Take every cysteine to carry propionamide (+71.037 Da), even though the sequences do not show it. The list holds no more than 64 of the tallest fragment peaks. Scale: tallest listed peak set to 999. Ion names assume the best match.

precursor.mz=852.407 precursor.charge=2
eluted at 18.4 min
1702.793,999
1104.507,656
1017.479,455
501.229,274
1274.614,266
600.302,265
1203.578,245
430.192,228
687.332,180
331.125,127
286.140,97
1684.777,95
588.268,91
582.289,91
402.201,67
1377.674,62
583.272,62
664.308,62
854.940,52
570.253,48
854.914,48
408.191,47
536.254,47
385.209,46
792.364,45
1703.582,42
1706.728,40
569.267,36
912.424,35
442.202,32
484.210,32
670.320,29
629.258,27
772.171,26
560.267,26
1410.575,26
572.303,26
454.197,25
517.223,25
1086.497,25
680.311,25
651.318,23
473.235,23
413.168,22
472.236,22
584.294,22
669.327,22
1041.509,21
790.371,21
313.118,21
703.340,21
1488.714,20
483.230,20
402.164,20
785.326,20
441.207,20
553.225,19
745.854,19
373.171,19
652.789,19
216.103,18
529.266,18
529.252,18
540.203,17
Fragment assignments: 286.14 [int DVA] | 313.12 [b3-H2O] | 331.13 [b3] | 385.21 [int DVAV] | 402.20 [a4] | 408.19 [y3] | 413.17 [b4-NH3] | 430.19 [b4] | 441.21 [int SPQQ] | 473.24 [a5] | 484.21 [b5-NH3] | 501.23 [b5] | 536.25 [y4] | 572.30 [a6] | 582.29 [b6-H2O] | 583.27 [b6-NH3] | 600.30 [b6] | 664.31 [y5] | 669.33 [b7-H2O] | 687.33 [b7] | 792.36 [y6] | 1017.48 [y8] | 1086.50 [y9-H2O] | 1104.51 [y9] | 1203.58 [y10] | 1274.61 [y11] | 1488.71 [y13]
Peptide matches:
1. SQDVAVSPQQQQCSK, high, 99%
PTMs: only the fixed ones
Monoisotopic mass: 1702.7944 Da
Explained intensity: 62%
Bonds covered: 10 of 14
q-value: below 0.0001
Protein: Enhancer of mRNA-decapping protein 3 (EDC3, Q96F86)
Position in protein: 125-139
Measured neutral mass: 1702.799 Da
Order not shown by the fragments: S1-Q2, P8-Q9, C13-K15

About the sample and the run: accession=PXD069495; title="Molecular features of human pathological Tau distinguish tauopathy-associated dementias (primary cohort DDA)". Sampled organism(s): Homo sapiens. Recorded for this sample: material: cerebral cortex; clinical group: chronic traumatic encephalopathy; extract: sarkosyl-insoluble fraction. Protease: trypsin. The experiment used timsTOF Pro as its mass spectrometer.